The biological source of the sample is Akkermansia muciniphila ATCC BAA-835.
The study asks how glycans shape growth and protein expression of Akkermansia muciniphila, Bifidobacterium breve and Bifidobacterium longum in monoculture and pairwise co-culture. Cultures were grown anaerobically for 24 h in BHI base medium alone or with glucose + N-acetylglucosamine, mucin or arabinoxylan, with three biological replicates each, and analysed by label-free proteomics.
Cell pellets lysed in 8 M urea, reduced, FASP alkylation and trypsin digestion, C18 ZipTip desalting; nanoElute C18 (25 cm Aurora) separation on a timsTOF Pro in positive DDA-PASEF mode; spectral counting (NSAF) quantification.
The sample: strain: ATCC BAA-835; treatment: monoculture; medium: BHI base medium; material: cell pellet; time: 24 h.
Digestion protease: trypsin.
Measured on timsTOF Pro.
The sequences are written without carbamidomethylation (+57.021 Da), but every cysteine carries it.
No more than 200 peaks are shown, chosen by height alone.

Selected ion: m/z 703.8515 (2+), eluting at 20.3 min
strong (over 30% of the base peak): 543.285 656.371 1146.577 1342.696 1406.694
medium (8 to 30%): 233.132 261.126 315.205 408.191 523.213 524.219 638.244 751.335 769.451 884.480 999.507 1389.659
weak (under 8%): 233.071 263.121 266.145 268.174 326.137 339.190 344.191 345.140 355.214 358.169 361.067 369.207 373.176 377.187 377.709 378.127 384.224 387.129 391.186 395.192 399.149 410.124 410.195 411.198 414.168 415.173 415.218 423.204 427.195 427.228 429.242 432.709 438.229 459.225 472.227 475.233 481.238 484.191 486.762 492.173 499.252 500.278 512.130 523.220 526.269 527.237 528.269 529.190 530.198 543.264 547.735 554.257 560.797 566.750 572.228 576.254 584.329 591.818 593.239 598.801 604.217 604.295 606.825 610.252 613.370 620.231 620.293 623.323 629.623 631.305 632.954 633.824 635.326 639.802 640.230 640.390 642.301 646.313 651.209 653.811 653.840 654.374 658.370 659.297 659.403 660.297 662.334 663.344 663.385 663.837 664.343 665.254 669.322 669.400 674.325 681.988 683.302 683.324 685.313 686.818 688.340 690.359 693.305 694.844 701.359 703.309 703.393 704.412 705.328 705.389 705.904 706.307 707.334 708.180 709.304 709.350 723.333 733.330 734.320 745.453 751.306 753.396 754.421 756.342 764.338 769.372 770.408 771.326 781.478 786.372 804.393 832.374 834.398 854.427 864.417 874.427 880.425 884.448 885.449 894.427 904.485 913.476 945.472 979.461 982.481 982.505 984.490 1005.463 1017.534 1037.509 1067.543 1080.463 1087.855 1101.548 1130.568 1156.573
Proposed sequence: M[Oxidation]LFDDLLNNPAK 99%
Calculated mass: 1405.6912 Da
Mass error: -1.9 ppm
Share of listed intensity explained: 51%
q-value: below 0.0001
Source protein: ATP:guanido phosphotransferase (Amuc_0058, B2ULB5)
Species: Akkermansia muciniphila
Ion assignments: 1406.69 precursor+, 543.29 y5+, 1146.58 y10+, 656.37 y6+, 999.51 y9+, 408.19 b3+, 884.48 y8+, 751.34 b6+, 315.21 y3+, 769.45 y7+, 638.24 b5+, 261.13 b2+, 233.13 a2+, 429.24 y4+, 378.13 int FDD, 523.22 b4+, 694.84 precursor-H2O++, 864.42 b7+, 459.23 b4-CH4SO+, 723.33 a6+, 526.27 y5-NH3+, 733.33 b6-H2O+, 610.25 a5+, 620.23 b5-H2O+, 982.48 y9-NH3+